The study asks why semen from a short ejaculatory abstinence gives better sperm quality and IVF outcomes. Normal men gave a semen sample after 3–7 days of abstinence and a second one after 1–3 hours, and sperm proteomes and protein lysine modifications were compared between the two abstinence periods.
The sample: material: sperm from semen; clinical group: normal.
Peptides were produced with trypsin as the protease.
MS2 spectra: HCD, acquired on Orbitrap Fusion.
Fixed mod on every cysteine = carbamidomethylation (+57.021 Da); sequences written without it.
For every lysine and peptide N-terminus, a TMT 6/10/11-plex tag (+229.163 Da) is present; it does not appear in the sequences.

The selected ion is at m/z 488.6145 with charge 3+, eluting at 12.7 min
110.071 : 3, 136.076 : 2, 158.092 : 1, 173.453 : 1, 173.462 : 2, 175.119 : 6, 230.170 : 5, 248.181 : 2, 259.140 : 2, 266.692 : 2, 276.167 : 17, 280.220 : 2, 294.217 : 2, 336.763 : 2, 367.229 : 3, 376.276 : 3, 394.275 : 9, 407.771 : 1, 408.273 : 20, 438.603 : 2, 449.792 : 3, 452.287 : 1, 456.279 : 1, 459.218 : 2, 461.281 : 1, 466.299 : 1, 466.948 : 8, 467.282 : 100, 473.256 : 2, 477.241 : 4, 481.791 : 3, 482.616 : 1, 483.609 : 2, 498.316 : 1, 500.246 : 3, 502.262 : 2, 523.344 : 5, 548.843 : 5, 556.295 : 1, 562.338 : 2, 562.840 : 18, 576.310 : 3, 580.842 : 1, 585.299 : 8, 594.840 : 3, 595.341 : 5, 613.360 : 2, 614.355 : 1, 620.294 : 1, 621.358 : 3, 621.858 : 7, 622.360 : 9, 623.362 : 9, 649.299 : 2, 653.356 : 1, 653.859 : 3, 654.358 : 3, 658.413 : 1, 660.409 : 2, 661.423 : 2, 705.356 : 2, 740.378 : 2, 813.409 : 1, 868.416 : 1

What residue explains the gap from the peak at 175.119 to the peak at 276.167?
Subtraction gives 101.048, which matches the residue mass of threonine (T) (101.048).

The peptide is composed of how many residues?
Residues: 8.

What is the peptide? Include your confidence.
KLDM[Oxidation]PETR
P(correct): 0.99
Close rivals: none in contention

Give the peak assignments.
p-CH4SO+++ 467.28
b3++ 408.27
y2 276.17
y5-CH4SO 585.30
y1 175.12
whole tag 230.17
b6++ 594.84
b4++ 481.79
y4 502.26
y5 649.30
y2-NH3 259.14
b1++ 294.22
y1-NH3 158.09
y7-CH4SO 813.41
p-H2O+++ 482.62
Looks chimeric with: HVEYEVSSQR (3+, m/z 488.26): b2 466.30, y4 477.24, y5 576.31, b3 595.34, y6 705.36, y7 868.42